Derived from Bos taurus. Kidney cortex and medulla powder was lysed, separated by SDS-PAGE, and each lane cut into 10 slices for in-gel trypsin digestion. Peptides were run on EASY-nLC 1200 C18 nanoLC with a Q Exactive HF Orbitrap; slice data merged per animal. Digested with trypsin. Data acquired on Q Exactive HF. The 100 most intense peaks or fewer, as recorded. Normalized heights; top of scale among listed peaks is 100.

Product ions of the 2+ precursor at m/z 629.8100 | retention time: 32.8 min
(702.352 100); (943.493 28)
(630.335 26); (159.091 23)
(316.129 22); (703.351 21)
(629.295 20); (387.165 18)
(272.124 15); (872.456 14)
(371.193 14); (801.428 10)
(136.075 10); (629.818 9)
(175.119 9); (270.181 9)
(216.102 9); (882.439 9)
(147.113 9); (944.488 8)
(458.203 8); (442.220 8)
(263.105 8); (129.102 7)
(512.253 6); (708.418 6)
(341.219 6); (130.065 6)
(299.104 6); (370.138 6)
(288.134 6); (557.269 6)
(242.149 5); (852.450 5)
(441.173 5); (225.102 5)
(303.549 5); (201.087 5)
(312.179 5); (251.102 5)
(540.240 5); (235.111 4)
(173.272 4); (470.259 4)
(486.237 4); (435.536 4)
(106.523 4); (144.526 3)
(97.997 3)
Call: WEAAVPSSQQR (prob. 99%)
Modified residues: none
Chemical formula: C54H83N17O18
Calculated monoisotopic mass: 1257.6102 Da
Mass error: -3.8 ppm
Cleavages seen: 5 of 10
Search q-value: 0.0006
Peak labels:
  159.091 imm. W
  175.119 y1
  201.087 internal EA
  242.149 internal AAV
  272.124 internal EAA
  288.134 a2
  316.129 b2
  371.193 internal EAAV
  387.165 b3
  458.203 b4
  557.269 b5
  702.352 y6
  703.351 y6 isotope
  801.428 y7
  872.456 y8
  943.493 y9